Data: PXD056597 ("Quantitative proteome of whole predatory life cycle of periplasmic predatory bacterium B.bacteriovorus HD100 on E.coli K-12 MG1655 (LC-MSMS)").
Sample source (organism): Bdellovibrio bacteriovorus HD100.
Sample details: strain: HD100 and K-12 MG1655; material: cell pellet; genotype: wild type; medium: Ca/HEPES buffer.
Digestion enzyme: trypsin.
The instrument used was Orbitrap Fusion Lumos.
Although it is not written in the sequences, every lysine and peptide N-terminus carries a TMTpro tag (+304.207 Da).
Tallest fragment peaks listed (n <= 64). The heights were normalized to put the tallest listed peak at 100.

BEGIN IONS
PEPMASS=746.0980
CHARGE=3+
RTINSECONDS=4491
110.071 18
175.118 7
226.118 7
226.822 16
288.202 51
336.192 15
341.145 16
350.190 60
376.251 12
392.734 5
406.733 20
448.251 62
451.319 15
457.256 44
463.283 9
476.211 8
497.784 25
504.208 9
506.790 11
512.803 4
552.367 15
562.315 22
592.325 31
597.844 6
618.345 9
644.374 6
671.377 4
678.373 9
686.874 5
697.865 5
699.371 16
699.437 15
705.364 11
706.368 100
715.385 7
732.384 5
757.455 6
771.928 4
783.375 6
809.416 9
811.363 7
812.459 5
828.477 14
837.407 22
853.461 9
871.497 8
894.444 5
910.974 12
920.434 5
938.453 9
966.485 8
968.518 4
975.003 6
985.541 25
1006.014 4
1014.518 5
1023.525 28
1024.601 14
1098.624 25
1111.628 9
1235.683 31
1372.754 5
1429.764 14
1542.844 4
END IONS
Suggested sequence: GEAHITVISPVEFTK
ID confidence: very strong
Alternatives: -
Mass error: -1.7 ppm; Matched intensity: 39%; Protein match: Swiss Army Knife 2H phosphoesterase domain-containing protein (Bd2054, Q6MLF7); Protein positions: 82-96; Protein's organism: Bdellovibrio bacteriovorus; Order not fixed by the main ion series: G1-A3, P10-V11
Peak labels: b(6)-H2O++ (448.251), b(4)++ (350.190), b(6)++ (457.256), b(7)-H2O++ (497.784), b(3) (562.315), b(5)++ (406.733), imm(H) (110.071), b(4) (699.371), y(3) (699.437), y(2) (552.367), y(1) (451.319), y(6) (1024.601), y(4) (828.477), b(7)++ (506.790), a(2) (463.283), y(7) (1111.628), b(9)-H2O++ (597.844), b(5) (812.459), y(6)++ (512.803), a(4) (671.377)
Probable co-eluting peptide: ASENMTPQDYIGHHLNNLQLDLR/4 at m/z 746.63, with y(1) (175.118), y(2) (288.202), b(3) (592.325), y(5) (644.374), b(4) (706.368), y(6) (757.455), b(5) (837.407), y(7) (871.497), b(6) (938.453), y(8) (985.541), y(9) (1098.624), y(10) (1235.683), y(12) (1429.764), y(13) (1542.844)